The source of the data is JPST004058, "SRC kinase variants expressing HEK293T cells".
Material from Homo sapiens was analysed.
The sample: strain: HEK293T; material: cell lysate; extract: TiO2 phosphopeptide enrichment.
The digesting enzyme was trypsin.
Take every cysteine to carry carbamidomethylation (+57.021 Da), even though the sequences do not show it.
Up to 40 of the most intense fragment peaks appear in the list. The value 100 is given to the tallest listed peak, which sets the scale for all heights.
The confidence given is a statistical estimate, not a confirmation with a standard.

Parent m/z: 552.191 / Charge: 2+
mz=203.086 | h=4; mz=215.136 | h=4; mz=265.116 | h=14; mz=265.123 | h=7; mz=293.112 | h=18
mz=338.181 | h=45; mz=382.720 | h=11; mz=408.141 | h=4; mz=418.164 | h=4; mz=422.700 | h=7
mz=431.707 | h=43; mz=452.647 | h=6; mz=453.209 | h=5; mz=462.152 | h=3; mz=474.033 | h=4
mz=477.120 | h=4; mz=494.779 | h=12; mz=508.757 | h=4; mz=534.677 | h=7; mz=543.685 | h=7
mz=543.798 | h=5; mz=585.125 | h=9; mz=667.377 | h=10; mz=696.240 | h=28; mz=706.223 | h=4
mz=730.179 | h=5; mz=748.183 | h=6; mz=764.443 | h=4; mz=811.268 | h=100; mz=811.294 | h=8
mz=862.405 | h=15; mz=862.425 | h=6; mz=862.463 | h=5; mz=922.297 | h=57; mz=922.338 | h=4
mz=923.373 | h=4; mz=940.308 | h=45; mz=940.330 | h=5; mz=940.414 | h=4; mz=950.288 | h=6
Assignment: YEDY[Phospho]DYR 0.99
Modified residues: phosphorylation on Y4; Theoretical neutral mass: 1102.3645 Da; Neutral mass: 1102.367 Da
Peak identities:
338.181 y2
453.209 y3
696.240 y4
811.268 y5
940.308 y6
293.112 b2
408.141 b3
922.297 y6-H2O
748.183 b5-H2O
265.116 a2